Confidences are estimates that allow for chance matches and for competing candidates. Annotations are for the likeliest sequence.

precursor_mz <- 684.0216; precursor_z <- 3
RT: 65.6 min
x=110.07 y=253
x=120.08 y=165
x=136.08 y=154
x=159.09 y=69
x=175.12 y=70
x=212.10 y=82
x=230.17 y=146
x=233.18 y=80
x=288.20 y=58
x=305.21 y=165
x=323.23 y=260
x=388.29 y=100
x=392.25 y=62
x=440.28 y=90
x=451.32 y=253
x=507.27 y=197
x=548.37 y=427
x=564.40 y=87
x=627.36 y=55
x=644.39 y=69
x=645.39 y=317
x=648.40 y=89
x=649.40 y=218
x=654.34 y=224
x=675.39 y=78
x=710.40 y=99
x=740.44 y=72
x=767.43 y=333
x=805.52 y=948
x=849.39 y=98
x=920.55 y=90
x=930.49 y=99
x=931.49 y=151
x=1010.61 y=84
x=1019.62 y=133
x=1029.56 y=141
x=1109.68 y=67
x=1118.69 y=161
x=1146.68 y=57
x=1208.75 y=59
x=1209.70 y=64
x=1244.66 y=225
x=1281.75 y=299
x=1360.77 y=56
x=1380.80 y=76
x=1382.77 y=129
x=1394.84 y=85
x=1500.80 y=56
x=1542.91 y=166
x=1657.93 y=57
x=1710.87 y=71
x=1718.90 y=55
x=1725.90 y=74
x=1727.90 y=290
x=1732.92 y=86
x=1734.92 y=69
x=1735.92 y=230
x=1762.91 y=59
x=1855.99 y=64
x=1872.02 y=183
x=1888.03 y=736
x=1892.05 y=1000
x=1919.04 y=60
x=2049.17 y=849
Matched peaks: 175.12 (y1 +R), 710.40 (y6), 110.07 (immonium H), 136.08 (immonium Y), 159.09 (immonium W), 305.21 (cleaved tag)
Sequence: (+304.21)-NYMAEGWALPVTHTR
Confidence: tentative
Other candidates: nothing close
Probably mixed in: (+304.21)-SDFIYVVDTRPK(+304.21), charge 3, m/z 683.39; its peaks: 451.32 (y1), 507.27 (b2), 548.37 (y2), 654.34 (b3), 767.43 (b4), 805.52 (y4), 920.55 (y5), 930.49 (b5), 1019.62 (y6), 1029.56 (b6), 1118.69 (y7), 1281.75 (y8), 1394.84 (y9), 1500.80 (b10)

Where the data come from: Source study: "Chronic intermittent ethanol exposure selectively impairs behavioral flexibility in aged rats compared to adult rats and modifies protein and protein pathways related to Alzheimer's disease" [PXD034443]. The analysed material came from Rattus norvegicus. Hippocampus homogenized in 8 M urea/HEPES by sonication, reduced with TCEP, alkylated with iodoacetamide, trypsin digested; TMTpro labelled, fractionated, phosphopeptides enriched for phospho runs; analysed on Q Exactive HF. The sample: material: hippocampus; time: aged (70 weeks old at start); tmt mix: ethanol gavage and water gavage rats; fraction: 8. Enzyme: trypsin. MS/MS acquired on Q Exactive HF.